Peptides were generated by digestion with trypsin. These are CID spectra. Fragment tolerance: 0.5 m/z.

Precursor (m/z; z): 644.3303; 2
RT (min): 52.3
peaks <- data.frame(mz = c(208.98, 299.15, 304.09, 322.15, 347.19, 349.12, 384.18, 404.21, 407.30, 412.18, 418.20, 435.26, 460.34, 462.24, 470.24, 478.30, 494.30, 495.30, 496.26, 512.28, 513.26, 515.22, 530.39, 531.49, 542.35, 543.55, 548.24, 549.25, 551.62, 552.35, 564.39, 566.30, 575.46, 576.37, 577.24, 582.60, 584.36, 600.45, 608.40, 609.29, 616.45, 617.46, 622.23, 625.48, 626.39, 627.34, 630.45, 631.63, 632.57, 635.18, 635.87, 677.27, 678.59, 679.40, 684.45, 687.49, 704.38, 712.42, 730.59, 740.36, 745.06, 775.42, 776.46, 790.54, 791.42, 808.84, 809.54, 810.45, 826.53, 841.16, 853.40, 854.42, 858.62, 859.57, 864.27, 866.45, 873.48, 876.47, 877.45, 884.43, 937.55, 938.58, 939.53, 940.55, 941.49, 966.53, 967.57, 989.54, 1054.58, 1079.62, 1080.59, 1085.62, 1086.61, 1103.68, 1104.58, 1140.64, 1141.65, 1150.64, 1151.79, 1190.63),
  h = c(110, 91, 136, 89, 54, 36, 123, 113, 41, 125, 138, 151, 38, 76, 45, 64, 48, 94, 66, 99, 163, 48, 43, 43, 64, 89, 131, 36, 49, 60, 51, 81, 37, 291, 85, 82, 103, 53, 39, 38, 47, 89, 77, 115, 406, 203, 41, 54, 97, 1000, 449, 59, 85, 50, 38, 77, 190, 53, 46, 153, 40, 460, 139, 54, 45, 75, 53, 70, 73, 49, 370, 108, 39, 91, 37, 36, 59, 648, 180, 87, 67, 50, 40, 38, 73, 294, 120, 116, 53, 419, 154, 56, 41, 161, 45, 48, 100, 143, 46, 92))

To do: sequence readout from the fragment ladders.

The 2+ precursor at m/z 644.3303 corresponds to a neutral mass of 1286.646 Da.

y ions in order from the C-terminus, measured from water plus a proton (19.018):
y 404.21: +385.19 = a gap (residues unknown)
y 576.37: +172.16 = possibly A + T, or D + G (order not shown)
y 704.38: +128.01 = K/Q
y 775.42: +71.04 = A
y 876.47: +101.05 = T
y 989.54: +113.07 = L/I
y 1103.68: +114.14 = N
y 1190.63: +86.95 = S
The whole peptide (MH+) lies 97.02 above the last y ion, matching P

For the b series, read from the N-terminus and start from a proton (1.007):
b 299.15: +298.14 = a gap (residues unknown)
b 412.18: +113.03 = L/I
b 513.26: +101.08 = T
b 584.36: +71.10 = A
b 712.42: +128.06 = K/Q
b 884.43: +172.01 = possibly A + T, or D + G (order not shown)
b 1141.65: +257.22 = possibly A + W, or E + K/Q, or R + T (order not shown)
Last b ion to whole peptide (MH+, less water): 127.99 = K/Q

These steps get as far as PSNLTA(K/Q)<172.01><257.22>(K/Q), leaving the gaps open. L stands for leucine or isoleucine, which have the same mass.

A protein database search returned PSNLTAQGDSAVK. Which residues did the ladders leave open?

GD accounts for the 172.01 gap (calc. 172.048).
SAV accounts for the 257.22 gap (calc. 257.138).
Calculated mass 1286.647 Da; observed 1286.646 Da.

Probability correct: 0.99
Fragment assignments: 404.21 y4, 576.37 y6 +GD, 704.38 y7 +Q, 775.42 y8 +A, 876.47 y9 +T, 989.54 y10 +L, 1103.68 y11 +N, 552.35 y11(2+), 1190.63 y12 +S, 299.15 b3 +PSN, 412.18 b4 +L, 513.26 b5 +T, 584.36 b6 +A, 712.42 b7 +Q, 884.43 b9 +GD, 1141.65 b12 +SAV, 1085.62 y11-H2O, 495.30 b5-H2O, 566.30 b6-H2O, 866.45 b9-H2O, 384.18 a4, 635.18 precursor-H2O(2+), 577.24 y6 iso1, 776.46 y8 iso1, 877.45 y9 iso1, 1104.58 y11 iso1